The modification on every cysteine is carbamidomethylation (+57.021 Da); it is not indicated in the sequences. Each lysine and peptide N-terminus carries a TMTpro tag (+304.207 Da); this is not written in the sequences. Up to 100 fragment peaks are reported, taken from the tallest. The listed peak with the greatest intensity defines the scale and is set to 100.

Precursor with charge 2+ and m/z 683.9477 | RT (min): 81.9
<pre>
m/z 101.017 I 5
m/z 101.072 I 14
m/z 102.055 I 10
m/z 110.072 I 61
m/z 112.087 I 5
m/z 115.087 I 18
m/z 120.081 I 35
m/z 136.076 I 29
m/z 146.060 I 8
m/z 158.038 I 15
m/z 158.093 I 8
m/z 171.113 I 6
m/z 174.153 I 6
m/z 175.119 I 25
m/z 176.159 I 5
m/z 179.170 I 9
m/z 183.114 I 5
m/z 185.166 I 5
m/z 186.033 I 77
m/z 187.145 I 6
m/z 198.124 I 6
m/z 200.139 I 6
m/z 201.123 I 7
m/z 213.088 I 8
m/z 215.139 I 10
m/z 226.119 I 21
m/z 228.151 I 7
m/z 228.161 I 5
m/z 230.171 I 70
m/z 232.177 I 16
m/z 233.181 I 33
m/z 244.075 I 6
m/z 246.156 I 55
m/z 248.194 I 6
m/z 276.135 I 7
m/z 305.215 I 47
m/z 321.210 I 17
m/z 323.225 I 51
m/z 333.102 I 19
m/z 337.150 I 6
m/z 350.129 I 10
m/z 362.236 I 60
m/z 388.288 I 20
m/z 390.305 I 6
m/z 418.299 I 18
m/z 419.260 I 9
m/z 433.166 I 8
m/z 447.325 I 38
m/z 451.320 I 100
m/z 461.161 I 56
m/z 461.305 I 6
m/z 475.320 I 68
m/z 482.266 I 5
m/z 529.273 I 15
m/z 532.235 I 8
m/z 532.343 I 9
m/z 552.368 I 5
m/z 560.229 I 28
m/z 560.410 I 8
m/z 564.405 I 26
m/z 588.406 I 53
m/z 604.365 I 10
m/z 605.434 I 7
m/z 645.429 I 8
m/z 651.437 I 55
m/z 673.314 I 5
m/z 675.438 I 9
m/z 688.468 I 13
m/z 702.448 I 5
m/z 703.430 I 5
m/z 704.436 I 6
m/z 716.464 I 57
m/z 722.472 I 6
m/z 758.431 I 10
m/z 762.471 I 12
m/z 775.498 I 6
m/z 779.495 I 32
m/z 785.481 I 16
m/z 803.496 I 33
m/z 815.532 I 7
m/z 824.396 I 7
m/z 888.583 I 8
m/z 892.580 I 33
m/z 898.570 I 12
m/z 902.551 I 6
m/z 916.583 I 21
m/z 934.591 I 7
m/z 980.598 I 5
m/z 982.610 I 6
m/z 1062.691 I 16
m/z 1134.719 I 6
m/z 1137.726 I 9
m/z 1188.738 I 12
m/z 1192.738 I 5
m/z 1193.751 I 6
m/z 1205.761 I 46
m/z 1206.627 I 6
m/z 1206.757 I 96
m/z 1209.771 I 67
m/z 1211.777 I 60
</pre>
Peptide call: GILQSLK
Reliability: 50%
Alternative assignments: GLIQSIK, 50%
These differ only by I and L, which have the same mass.
Precursor neutral mass: 1365.881 Da
Marked peaks for the first candidate: imm Q 101.072, whole tag 305.215, b1 362.236, a2 447.325, y1 451.320, b2 475.320, a3 560.410, y2 564.405, b3 588.406, y3 651.437, precursor-NH3++ 675.438, a4 688.468, b4 716.464, y4-NH3 762.471, a5 775.498, y4 779.495, b5-H2O 785.481, b5 803.496, a6 888.583, y5 892.580, b6-H2O 898.570, b6 916.583

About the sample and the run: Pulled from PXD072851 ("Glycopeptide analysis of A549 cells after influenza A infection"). Conditions of this sample: organism: Homo sapiens; influenza A virus; strain: A549; material: cells; fraction: F14. Protease for the digest: trypsin. Fragmentation | HCD.